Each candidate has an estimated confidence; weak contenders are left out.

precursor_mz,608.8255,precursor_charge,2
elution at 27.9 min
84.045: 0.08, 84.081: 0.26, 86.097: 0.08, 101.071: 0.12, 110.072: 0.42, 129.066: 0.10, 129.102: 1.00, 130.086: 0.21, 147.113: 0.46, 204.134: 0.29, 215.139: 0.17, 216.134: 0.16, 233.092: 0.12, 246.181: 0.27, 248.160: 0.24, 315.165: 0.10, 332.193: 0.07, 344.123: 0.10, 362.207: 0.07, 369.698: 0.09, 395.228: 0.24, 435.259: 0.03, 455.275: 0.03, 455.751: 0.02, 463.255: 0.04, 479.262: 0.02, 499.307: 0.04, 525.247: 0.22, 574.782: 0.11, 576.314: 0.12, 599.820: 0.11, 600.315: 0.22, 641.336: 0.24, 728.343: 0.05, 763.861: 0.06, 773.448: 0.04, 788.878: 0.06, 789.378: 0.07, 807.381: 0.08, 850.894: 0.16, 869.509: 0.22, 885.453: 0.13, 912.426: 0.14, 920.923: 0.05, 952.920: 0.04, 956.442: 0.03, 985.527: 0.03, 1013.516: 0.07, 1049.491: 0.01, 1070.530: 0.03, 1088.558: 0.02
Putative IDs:
1. QRGIGEPFQGK, 0.99
PTMs: none
Formula: C53H85N17O16
Error: +0.4 ppm
Matched intensity: 53%
Backbone bonds with an ion: 6 of 10
Source protein: Targeting protein for Xklp2 (Tpx2, A2APB8)
Location: 48-58
Taxon: Mus musculus
Precursor neutral mass: 1215.636 Da
Fragment annotation:
- y1, 147.113
- y2, 204.134
- y3, 332.193
- y4, 479.262
- y5, 576.314
- b4, 455.275
- b6, 641.336
- b7++, 369.698
- b8, 885.453
- b9, 1013.516
- b10, 1070.530
- y1-H2O, 129.102
- y1-NH3, 130.086
- y3-NH3, 315.165
- a1, 101.071
- a9, 985.527
- precursor-H2O++, 599.820
- precursor-NH3++, 600.315
- imm(E-H2O), 84.045
- imm(K-NH3), 84.081
- imm(L/I), 86.097

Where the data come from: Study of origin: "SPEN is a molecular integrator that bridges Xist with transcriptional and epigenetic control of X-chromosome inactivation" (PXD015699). Organism of origin: Mus musculus. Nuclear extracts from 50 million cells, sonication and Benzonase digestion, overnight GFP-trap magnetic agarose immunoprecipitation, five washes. Experimental condition: material: nuclear extract; extract: GFP-trap immunoprecipitate. Protease for the digest: trypsin. Note that the data were acquired on Q Exactive HF-X with HCD fragmentation.